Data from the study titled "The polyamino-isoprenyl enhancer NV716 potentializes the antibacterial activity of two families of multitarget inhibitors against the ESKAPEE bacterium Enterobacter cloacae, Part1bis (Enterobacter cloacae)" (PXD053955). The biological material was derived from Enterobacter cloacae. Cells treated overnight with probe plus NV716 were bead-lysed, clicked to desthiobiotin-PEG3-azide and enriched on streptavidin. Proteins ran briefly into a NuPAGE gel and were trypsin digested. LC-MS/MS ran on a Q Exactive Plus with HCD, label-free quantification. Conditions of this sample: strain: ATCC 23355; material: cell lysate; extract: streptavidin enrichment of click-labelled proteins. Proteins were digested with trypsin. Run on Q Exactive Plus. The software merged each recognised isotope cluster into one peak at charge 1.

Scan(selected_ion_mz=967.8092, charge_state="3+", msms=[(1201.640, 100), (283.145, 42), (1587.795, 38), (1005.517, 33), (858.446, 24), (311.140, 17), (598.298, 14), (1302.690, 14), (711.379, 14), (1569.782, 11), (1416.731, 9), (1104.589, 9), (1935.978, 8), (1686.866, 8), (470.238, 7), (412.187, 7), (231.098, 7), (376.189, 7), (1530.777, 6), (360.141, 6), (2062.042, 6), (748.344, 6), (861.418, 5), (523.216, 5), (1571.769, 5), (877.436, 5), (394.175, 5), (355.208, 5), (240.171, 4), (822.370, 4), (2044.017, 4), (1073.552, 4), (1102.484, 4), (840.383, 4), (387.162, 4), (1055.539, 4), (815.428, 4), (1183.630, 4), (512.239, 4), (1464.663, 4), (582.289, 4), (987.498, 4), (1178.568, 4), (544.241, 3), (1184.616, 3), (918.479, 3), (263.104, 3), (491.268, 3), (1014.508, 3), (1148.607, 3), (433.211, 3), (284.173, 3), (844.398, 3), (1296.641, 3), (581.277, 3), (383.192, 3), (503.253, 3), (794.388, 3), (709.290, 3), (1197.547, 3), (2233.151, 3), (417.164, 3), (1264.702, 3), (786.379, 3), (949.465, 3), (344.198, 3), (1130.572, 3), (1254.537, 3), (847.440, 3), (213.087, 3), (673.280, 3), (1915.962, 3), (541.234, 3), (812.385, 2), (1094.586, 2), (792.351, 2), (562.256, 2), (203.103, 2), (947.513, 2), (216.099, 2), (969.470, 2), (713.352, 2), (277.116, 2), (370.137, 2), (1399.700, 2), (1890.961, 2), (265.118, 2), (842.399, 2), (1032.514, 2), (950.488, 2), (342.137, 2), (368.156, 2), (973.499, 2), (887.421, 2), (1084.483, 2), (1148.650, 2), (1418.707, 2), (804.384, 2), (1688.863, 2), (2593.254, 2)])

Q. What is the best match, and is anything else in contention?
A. FYTEEGIFDLVGNNTPVFFIQDAHK
Match confidence: 99%

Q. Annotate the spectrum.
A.
  203.103 int TE-CO
  213.087 int TE-H2O
  216.099 int NT
  231.098 int TE
  263.104 int FD
  265.118 int YT
  283.145 a(2)
  284.173 y(2)
  311.140 b(2)
  344.198 int PVF
  355.208 y(3)
  360.141 int TEE
  376.189 int IFD
  387.162 int GNNT
  394.175 b(3)-H2O
  412.187 b(3)
  417.164 int TEEG
  433.211 int GIFD
  470.238 y(4)
  491.268 int PVFF
  523.216 b(4)-H2O
  541.234 b(4)
  598.298 y(5)
  709.290 b(6)-H2O
  711.379 y(6)
  812.385 a(7)
  822.370 b(7)-H2O
  840.383 b(7)
  858.446 y(7)
  987.498 y(8)-H2O
  1005.517 y(8)
  1102.484 b(9)
  1104.589 y(9)
  1183.630 y(10)-H2O
  1184.616 y(10)-NH3
  1197.547 b(10)-H2O
  1201.640 y(10)
  1302.690 y(11)
  1399.700 y(12)-NH3
  1416.731 y(12)
  1530.777 y(13)
  1569.782 y(14)-H2O
  1587.795 y(14)
  1686.866 y(15)
  2044.017 y(18)-H2O
  2062.042 y(18)

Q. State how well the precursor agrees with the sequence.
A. Against the calculated m/z of 967.8080, the error is +1.3 ppm.

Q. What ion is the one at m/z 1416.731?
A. Peak at m/z 1416.731, assigned y(12): the last 12 residues (NTPVFFIQDAHK), charge 1+.

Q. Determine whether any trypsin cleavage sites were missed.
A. None present.